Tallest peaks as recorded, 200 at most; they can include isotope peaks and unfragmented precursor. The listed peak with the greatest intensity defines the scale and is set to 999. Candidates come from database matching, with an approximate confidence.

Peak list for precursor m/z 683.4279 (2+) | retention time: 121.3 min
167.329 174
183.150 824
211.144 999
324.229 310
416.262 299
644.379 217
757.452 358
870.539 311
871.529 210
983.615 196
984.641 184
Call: TAPLLLLIDIQR (confidence 0.90)
Theoretical neutral mass: 1364.8391 Da | Error: +1.5 ppm | Explained intensity: 41% | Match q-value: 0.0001 | Precursor neutral mass: 1364.841 Da | Order not shown by the fragments: T1-L4, I8-D9, I10-R12
Marked peaks: 757.452: y6, 870.539: y7, 324.229: internal PLL, 416.262: y3, 644.379: y5, 983.615: y8

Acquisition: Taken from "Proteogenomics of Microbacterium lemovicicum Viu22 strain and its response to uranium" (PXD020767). Species of origin: Microbacterium sp. LEw-1055. Sample conditions: strain: Viu22. Cleavage enzyme: trypsin. Instrument: Q Exactive HF.